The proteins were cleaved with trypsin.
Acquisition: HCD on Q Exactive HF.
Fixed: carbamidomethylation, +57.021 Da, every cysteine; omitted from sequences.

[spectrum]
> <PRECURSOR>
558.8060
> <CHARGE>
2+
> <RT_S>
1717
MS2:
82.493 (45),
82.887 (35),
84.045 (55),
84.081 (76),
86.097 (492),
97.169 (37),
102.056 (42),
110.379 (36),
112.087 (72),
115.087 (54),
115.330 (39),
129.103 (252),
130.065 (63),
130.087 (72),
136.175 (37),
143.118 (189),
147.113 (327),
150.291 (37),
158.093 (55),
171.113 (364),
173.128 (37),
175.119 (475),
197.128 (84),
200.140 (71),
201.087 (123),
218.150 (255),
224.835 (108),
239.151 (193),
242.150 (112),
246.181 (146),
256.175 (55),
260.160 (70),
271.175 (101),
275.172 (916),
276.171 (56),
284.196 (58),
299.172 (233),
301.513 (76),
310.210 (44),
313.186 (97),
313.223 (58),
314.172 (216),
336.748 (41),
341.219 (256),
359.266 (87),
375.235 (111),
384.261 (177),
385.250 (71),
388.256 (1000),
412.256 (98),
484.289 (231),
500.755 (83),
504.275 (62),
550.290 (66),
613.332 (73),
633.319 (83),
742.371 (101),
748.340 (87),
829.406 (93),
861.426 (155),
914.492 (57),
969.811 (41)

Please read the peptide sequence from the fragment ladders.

For precursor m/z 558.8060 and charge 2+: neutral mass 1115.597 Da.

The y series is read from the C-terminus and starts from water plus a proton (19.018):
y1 175.119: +156.101 = R
y3 375.235: +200.116 = a gap (could be L/I + S, or T + V, in either order)
y4 504.275: +129.040 = E
y5 633.319: +129.044 = E
y6 748.340: +115.021 = D
y7 861.426: +113.086 = L/I
End of the y ladder to MH+: 255.18 = a gap (could be R + V, in either order)

b series, read from the N-terminus, beginning at a proton (1.007):
b2 256.175: +255.168 = a gap (could be R + V, in either order)
b4 484.289: +228.114 = a gap (could be D + L/I, or E + V, in either order)
b5 613.332: +129.043 = E
b6 742.371: +129.039 = E
b7 829.406: +87.035 = S
Gap between the last b ion and the whole peptide (MH+, less water): 269.19 = a gap (could be L/I + R, in either order)

Joining the ladders at b 829.406 and y 175.119: 113.09 = L/I

What the steps support is [255.168]LDEESLR; they leave the rest open. L is written for L/I.

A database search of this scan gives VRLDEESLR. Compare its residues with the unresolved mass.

255.168: VR, 255.170 by calculation
Its calculated mass is 1115.593 Da, and the precursor gives 1115.597.

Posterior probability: 0.99
Assigned peaks: 86.097 -> imm. L/I, 175.119 -> y_1, 484.289 -> b_4, 239.151 -> b_2-NH3, 861.426 -> y_7, 375.235 -> y_3, 742.371 -> b_6, 271.175 -> y_2-NH3, 829.406 -> b_7, 748.340 -> y_6, 500.755 -> y_8-NH3++, 633.319 -> y_5, 613.332 -> b_5, 112.087 -> imm. R-NH3, 550.290 -> precursor-NH3++, 504.275 -> y_4, 84.045 -> imm. E-H2O, 256.175 -> b_2, 158.093 -> y_1-NH3, 102.056 -> imm. E